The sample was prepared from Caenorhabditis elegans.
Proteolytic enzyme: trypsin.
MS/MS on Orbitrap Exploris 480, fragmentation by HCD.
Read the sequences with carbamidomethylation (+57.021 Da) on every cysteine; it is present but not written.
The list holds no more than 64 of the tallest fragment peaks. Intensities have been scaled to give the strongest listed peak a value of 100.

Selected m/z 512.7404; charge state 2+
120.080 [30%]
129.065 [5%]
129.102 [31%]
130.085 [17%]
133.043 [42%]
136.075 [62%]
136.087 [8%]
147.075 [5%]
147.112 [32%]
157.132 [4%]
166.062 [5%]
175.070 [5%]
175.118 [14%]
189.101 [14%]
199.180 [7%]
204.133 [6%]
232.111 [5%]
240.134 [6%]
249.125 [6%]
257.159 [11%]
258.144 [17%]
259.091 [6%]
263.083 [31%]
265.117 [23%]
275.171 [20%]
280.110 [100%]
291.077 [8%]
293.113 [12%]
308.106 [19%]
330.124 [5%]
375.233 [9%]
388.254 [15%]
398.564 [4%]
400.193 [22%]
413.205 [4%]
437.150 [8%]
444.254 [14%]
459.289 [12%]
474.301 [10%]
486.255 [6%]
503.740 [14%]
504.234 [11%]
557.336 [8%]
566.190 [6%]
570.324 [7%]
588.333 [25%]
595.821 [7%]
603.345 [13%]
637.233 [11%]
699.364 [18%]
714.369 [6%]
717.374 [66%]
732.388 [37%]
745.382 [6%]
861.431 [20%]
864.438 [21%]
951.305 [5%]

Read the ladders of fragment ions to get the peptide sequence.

Precursor at m/z 512.7404 and 2+, hence neutral mass 1023.466 Da.

y ions: C-terminus first, starting mass water plus a proton (19.018):
y1 147.112: +128.094 = K
y2 275.171: +128.059 = Q
y3 388.254: +113.083 = L/I
y4 459.289: +71.035 = A
y5 588.333: +129.044 = E
y6 717.374: +129.041 = E
y7 864.438: +147.064 = F
The last y ion falls 160.04 short of MH+, which corresponds to C(+57.02)

The b series is read from the N-terminus and starts from a proton (1.007):
b2 308.106: +307.099 = perhaps C(+57.02) + F (order unknown)
b3 437.150: +129.044 = E
b4 566.190: +129.040 = E
b5 637.233: +71.043 = A
MH+ less water exceeds the last b ion by 369.23, corresponding to an unresolved gap

The peptide in the match is CFEEALQK, at 1023.470 Da by calculation. Caveat: nothing in these steps tells L from I.

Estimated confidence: almost certain, 99%
Peak labels: 147.11 is y1; 275.17 is y2; 388.25 is y3; 459.29 is y4; 588.33 is y5; 717.37 is y6; 864.44 is y7; 308.11 is b2; 437.15 is b3; 566.19 is b4; 637.23 is b5; 129.10 is y1-H2O; 130.09 is y1-NH3; 257.16 is y2-H2O; 258.14 is y2-NH3; 570.32 is y5-H2O; 699.36 is y6-H2O; 133.04 is a1; 280.11 is a2; 503.74 is p-H2O^2+; 504.23 is p-NH3^2+; 259.09 is internal-EE; 120.08 is imm(F)